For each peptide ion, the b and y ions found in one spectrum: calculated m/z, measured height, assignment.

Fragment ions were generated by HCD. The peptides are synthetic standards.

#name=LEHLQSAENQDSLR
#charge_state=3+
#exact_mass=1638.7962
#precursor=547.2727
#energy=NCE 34
  mz:175.119 int:38 <y1>
  mz:243.134 int:3 <b2>
  mz:288.203 int:14 <y2>
  mz:309.664 int:3 <y5++>
  mz:311.171 int:5 <b5++>
  mz:354.687 int:6 <b6++>
  mz:366.685 int:2 <y6++>
  mz:375.235 int:82 <y3>
  mz:380.193 int:53 <b3>
  mz:390.206 int:2 <b7++>
  mz:454.727 int:3 <b8++>
  mz:490.262 int:100 <y4>
  mz:493.277 int:25 <b4>
  mz:511.749 int:2 <b9++>
  mz:575.778 int:2 <b10++>
  mz:618.321 int:45 <y5>
  mz:621.336 int:30 <b5>
  mz:708.367 int:30 <b6>
  mz:732.363 int:62 <y6>
  mz:779.405 int:20 <b7>
  mz:861.406 int:25 <y7>
  mz:908.447 int:21 <b8>
  mz:932.443 int:2 <y8>
  mz:1019.475 int:3 <y9>
  mz:1022.490 int:4 <b9>
END

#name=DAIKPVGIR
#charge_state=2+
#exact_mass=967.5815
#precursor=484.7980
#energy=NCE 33
  mz:175.119 int:4 <y1>
  mz:187.071 int:7 <b2>
  mz:271.176 int:3 <y5++>
  mz:300.155 int:2 <b3>
  mz:335.224 int:10 <y6++>
  mz:345.224 int:2 <y3>
  mz:391.766 int:2 <y7++>
  mz:427.285 int:4 <y8++>
  mz:444.293 int:3 <y4>
  mz:541.346 int:100 <y5>
  mz:669.441 int:27 <y6>
  mz:782.525 int:5 <y7>
END

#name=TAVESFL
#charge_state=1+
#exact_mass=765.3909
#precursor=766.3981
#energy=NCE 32
  mz:132.102 int:4 <y1>
  mz:173.092 int:100 <b2>
  mz:272.160 int:74 <b3>
  mz:279.170 int:43 <y2>
  mz:366.202 int:10 <y3>
  mz:401.203 int:30 <b4>
  mz:488.235 int:27 <b5>
  mz:495.245 int:5 <y4>
  mz:594.313 int:4 <y5>
  mz:635.304 int:4 <b6>
END

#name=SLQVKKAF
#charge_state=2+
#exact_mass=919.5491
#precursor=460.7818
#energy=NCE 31
  mz:166.086 int:100 <y1>
  mz:201.123 int:72 <b2>
  mz:237.123 int:17 <y2>
  mz:329.182 int:30 <b3>
  mz:360.724 int:25 <y6++>
  mz:365.218 int:62 <y3>
  mz:417.266 int:34 <y7++>
  mz:493.313 int:80 <y4>
  mz:556.345 int:16 <b5>
  mz:592.382 int:61 <y5>
  mz:720.440 int:50 <y6>
  mz:755.477 int:18 <b7>
END

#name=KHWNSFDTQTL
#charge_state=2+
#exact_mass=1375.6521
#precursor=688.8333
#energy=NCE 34
  mz:132.102 int:42 <y1>
  mz:233.150 int:100 <y2>
  mz:266.161 int:45 <b2>
  mz:361.208 int:4 <y3>
  mz:400.696 int:4 <b6++>
  mz:452.240 int:30 <b3>
  mz:458.209 int:40 <b7++>
  mz:508.733 int:24 <b8++>
  mz:566.283 int:7 <b4>
  mz:572.762 int:11 <b9++>
  mz:623.286 int:6 <b10++>
  mz:653.315 int:15 <b5>
  mz:800.384 int:19 <b6>
  mz:915.411 int:35 <b7>
  mz:1016.458 int:24 <b8>
  mz:1144.517 int:17 <b9>
END

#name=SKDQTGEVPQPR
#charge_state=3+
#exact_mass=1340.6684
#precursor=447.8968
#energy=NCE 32
  mz:175.119 int:4 <y1>
  mz:216.134 int:3 <b2>
  mz:249.145 int:27 <y4++>
  mz:272.172 int:17 <y2>
  mz:331.161 int:2 <b3>
  mz:400.230 int:7 <y3>
  mz:459.220 int:2 <b4>
  mz:497.283 int:100 <y4>
  mz:560.267 int:2 <b5>
  mz:596.352 int:6 <y5>
  mz:617.289 int:4 <b6>
  mz:725.394 int:3 <y6>
  mz:746.332 int:17 <b7>
  mz:782.416 int:2 <y7>
  mz:845.400 int:2 <b8>
END

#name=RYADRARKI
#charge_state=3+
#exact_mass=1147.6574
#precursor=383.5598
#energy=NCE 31
  mz:132.102 int:11 <y1>
  mz:260.197 int:9 <y2>
  mz:320.172 int:53 <b2>
  mz:322.222 int:60 <y5++>
  mz:331.672 int:29 <b5++>
  mz:367.191 int:7 <b6++>
  mz:391.209 int:24 <b3>
  mz:415.254 int:13 <y7++>
  mz:416.298 int:7 <y3>
  mz:445.241 int:56 <b7++>
  mz:487.335 int:31 <y4>
  mz:496.785 int:62 <y8++>
  mz:506.236 int:100 <b4>
  mz:509.289 int:4 <b8++>
  mz:733.374 int:7 <b6>
END